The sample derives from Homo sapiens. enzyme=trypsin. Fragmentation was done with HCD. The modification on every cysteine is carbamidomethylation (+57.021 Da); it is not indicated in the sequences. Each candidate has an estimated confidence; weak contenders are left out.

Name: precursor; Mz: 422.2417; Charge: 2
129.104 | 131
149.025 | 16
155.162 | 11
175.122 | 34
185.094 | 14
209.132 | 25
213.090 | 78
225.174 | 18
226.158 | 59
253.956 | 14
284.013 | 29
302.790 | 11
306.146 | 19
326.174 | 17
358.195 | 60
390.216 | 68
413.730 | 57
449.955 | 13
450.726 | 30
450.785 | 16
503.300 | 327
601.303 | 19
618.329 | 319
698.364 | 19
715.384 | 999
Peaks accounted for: y1 175.122, PD-CO internal 185.094, b2-NH3 209.132, PD internal 213.090, b2 226.158, PDI internal 326.174, y6^2+ 358.195, y3 390.216, parent-NH3^2+ 413.730, y4 503.300, y5-NH3 601.303, y5 618.329, y6 715.384
Suggested sequence: KPDISQR (confidence 0.99)
Elemental formula: C35H62N12O12; Calculated monoisotopic mass: 842.4610 Da; Share of listed intensity explained: 86%; Cleavages seen: 5 of 6; Protein match: SAM pointed domain-containing Ets transcription factor (SPDEF, O95238); Organism: Homo sapiens; Observed mass: 842.469 Da; Order not fixed by the main ion series: S5-Q6